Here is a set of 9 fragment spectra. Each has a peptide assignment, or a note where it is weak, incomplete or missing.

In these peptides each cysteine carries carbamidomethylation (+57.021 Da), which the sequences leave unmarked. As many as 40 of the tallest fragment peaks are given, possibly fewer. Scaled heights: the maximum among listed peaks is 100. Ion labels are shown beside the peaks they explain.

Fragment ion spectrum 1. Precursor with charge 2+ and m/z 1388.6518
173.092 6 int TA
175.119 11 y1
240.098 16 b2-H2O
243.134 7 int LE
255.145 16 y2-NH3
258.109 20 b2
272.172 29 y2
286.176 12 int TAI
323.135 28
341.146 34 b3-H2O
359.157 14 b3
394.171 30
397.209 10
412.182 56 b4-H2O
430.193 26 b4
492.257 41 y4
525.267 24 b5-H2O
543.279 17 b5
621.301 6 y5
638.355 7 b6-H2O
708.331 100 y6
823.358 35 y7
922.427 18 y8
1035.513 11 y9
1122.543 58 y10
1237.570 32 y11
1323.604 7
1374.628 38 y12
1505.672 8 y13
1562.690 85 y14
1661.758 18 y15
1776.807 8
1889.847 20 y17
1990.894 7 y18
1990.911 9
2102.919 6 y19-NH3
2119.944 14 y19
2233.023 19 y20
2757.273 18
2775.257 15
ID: EQTAILETNNVGMHDSLVDSEGYPR selected as M+1
Certainty: 99%
Alternatives: none found
Measured neutral mass: 2775.289 Da (M+1 peak)

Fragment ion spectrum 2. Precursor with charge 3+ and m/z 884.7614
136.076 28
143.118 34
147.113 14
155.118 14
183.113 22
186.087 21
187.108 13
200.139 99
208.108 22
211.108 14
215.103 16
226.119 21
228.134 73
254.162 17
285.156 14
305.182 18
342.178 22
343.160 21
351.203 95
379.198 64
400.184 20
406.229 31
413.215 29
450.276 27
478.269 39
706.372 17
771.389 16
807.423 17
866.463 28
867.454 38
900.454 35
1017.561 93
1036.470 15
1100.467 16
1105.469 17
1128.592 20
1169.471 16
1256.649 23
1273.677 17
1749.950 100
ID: not identified
Measured neutral mass: 2651.262 Da

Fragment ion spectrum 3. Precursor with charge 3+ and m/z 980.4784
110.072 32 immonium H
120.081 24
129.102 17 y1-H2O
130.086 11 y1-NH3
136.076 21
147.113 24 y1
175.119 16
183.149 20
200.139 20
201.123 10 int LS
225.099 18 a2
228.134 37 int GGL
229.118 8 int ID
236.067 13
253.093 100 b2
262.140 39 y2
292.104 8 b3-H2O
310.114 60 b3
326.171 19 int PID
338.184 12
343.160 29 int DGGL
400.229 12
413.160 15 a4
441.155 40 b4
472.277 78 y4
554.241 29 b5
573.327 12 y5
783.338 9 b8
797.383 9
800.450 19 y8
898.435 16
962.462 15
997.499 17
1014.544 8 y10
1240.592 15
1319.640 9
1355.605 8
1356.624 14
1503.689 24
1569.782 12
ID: DHGMLSAAASLGM[Oxidation]IHLWDVDGGLTPIDK selected as M+3
Certainty: 75%
Alternatives: DHGMLSAAASLGMIHLW[Oxidation]DVDGGLTPIDK selected as M+3 10%
Measured neutral mass: 2938.413 Da (M+3 peak)

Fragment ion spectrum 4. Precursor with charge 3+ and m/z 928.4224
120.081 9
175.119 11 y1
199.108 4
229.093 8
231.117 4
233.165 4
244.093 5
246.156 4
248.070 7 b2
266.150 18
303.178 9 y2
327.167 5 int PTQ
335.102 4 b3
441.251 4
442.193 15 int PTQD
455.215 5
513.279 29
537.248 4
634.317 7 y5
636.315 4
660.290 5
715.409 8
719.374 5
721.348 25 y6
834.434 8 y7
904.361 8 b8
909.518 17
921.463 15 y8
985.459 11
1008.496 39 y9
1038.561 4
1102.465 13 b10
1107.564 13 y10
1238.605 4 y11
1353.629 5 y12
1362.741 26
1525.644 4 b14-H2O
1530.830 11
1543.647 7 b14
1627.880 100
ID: SCSMVTHTPTPTQDMVSSISTTEQR selected as M+2
Certainty: 99%
Alternatives: none found
Measured neutral mass: 2782.245 Da (M+2 peak)

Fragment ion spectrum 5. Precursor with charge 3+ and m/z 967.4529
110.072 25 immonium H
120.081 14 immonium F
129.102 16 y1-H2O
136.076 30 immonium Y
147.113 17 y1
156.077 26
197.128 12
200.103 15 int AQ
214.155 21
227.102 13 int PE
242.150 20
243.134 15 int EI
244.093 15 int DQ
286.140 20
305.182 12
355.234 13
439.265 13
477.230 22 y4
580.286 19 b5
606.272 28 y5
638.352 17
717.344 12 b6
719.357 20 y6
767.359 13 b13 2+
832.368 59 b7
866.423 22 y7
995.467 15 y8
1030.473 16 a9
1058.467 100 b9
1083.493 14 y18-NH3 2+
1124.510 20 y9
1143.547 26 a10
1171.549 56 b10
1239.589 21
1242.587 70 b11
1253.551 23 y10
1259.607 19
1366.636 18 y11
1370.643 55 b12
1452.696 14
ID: NSQHLHDPEIAQYLEEEFIEDQSK selected as M+1
Certainty: 99%
Alternatives: none found
Measured neutral mass: 2899.337 Da (M+1 peak)

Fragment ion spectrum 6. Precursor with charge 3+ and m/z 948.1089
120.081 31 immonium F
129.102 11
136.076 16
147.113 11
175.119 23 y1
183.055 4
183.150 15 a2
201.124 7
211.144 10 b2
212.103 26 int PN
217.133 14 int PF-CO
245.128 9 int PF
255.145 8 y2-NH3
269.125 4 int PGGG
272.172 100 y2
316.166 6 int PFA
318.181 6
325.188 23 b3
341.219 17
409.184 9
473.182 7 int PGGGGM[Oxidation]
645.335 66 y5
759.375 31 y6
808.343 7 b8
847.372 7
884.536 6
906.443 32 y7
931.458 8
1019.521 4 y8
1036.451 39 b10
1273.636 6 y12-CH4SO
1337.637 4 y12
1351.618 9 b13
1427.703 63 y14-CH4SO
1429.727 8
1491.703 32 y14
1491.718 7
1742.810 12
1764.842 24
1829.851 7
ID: LPNIGSSDLDPFAPGGGGM[Oxidation]LFNPFEPR plus an aluminium ion in place of three protons (+23.958 Da), site not determined
Certainty: 40%
Alternatives: none found
Measured neutral mass: 2841.305 Da

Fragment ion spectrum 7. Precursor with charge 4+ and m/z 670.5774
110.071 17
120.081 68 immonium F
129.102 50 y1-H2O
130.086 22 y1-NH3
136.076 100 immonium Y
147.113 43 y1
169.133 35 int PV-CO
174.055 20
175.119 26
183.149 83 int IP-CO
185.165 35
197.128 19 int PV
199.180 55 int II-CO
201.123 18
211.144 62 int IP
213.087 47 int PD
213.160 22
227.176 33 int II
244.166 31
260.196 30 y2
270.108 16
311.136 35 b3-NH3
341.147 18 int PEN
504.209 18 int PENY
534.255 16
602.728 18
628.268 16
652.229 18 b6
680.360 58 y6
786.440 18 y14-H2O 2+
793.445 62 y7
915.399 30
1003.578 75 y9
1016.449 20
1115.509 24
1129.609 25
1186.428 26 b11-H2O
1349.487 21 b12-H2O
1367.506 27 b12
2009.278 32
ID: QAQADNPDPENYIPVPIIGFSEIK with an aluminium ion in place of three protons (+23.958 Da); the site is not settled
Certainty: 40%
Alternatives: none found
Measured neutral mass: 2678.280 Da

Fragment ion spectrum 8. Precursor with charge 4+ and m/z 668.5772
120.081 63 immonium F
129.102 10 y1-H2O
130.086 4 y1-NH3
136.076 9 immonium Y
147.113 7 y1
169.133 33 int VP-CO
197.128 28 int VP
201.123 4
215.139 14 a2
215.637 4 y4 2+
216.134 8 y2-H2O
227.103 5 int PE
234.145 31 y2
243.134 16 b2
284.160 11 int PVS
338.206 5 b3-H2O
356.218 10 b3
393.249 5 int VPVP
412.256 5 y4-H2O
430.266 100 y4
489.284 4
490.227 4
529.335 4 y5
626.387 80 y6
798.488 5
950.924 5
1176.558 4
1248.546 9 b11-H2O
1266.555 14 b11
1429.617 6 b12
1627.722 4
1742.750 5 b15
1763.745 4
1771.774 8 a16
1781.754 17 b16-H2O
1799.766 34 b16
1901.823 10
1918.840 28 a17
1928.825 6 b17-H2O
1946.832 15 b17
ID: ELLIYDTPAPDYPESGFVPVPVSK and a calcium ion in place of two protons (+37.947 Da), position not fixed by the fragments
Certainty: 90%
Alternatives: none found
Measured neutral mass: 2670.280 Da

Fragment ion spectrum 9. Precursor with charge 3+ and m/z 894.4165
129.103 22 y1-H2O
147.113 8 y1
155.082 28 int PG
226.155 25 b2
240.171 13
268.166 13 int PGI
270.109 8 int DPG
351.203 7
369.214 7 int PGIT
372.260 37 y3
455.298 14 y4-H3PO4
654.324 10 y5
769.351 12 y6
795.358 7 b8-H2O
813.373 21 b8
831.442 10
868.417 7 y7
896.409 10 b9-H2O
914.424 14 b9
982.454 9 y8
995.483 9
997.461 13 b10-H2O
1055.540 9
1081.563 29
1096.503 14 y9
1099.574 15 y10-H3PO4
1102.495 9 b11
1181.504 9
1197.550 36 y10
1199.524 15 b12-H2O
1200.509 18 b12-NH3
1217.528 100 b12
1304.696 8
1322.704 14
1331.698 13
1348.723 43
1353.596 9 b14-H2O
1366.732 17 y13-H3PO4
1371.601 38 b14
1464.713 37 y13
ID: KPAENGTDTTSDPGITNNVDTT[Phospho]PKK
Certainty: 95%
Alternatives: none found
Measured neutral mass: 2680.228 Da

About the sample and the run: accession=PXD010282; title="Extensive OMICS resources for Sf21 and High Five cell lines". Species listed for the study: Spodoptera frugiperda and Trichoplusia ni. Digestion of the proteins employed trypsin. Processing: isotope clusters collapsed and converted to charge 1; other peaks left as measured.